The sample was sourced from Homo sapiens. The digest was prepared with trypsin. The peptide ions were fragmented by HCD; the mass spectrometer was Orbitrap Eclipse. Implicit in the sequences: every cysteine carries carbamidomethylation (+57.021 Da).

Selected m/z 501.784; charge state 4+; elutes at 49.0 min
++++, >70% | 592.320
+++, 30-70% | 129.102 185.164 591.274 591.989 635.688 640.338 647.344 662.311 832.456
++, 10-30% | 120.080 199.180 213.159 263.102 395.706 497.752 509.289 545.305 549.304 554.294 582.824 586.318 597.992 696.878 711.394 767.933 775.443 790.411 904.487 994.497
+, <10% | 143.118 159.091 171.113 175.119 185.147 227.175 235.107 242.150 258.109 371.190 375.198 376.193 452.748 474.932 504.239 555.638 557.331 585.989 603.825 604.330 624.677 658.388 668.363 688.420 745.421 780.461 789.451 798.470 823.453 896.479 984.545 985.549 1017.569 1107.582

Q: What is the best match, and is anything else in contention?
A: VLQELKSVLGFKASEAER
Match confidence: 99%

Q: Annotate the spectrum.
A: [(120.080, "Imm-F"), (143.118, "int(LG-CO)"), (171.113, "int(LG)"), (175.119, "y(1)"), (185.164, "a(2)"), (213.159, "b(2)"), (242.150, "int(LQ)"), (258.109, "int(QE)"), (371.190, "int(LQE)"), (375.198, "y(3)"), (395.706, "y(7)(2+)"), (497.752, "y(9)(2+)"), (504.239, "y(4)"), (554.294, "y(10)(2+)"), (591.274, "y(5)"), (597.992, "y(16)(3+)"), (603.825, "y(11)(2+)"), (604.330, "y(11)(2+) M+1"), (635.688, "y(17)(3+)"), (647.344, "y(12)(2+)"), (662.311, "y(6)"), (711.394, "y(13)(2+)"), (767.933, "y(14)(2+)"), (780.461, "b(7)-H2O"), (790.411, "y(7)"), (798.470, "b(7)"), (823.453, "y(15)-H2O(2+)"), (832.456, "y(15)(2+)"), (896.479, "y(16)(2+)"), (994.497, "y(9)"), (1107.582, "y(10)")]